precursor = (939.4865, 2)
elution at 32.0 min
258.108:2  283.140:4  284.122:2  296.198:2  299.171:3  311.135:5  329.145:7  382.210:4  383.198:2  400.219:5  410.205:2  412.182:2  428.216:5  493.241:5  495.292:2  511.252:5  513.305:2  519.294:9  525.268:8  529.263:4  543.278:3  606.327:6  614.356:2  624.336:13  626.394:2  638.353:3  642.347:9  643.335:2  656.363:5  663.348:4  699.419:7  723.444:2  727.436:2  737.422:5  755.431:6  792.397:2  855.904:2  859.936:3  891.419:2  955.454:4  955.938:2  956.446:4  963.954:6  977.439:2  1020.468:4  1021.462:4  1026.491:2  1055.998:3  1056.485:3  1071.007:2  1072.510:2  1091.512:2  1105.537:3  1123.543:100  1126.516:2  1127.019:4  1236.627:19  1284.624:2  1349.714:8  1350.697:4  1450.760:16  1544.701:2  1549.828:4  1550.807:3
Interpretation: EAGAVTLIPAYEGSPFGAK
How sure: confident
Mods: none
Formula: C86H132N20O27
Monoisotopic mass: 1876.9571 Da
Backbone bonds with an ion: 12 of 18
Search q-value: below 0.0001
Source protein: DNA polymerase I (polA, Q1D7R1)
Position in protein: 331-349
Species: Myxococcus xanthus
Residues whose order the peaks leave open: E1-G3, P15-K19
Identified fragments:
258.108 → b3
299.171 → int(AGAV)
311.135 → b4-H2O
329.145 → b4
400.219 → a5
410.205 → b5-H2O
428.216 → b5
511.252 → b6-H2O
519.294 → y5
529.263 → b6
606.327 → y6
614.356 → a7
624.336 → b7-H2O
642.347 → b7
663.348 → y7
727.436 → a8
737.422 → b8-H2O
755.431 → b8
792.397 → y8
955.454 → y9
1026.491 → y10
1105.537 → y11-H2O
1123.543 → y11
1236.627 → y12
1349.714 → y13
1450.760 → y14
1549.828 → y15

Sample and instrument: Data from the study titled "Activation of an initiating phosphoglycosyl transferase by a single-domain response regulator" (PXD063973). The sample originates from Myxococcus xanthus DK 1622. Sample conditions: strain: DK1622 background; material: cells. Digestion: trypsin. Peptides were fragmented with HCD and the spectra were recorded on Orbitrap Exploris 480.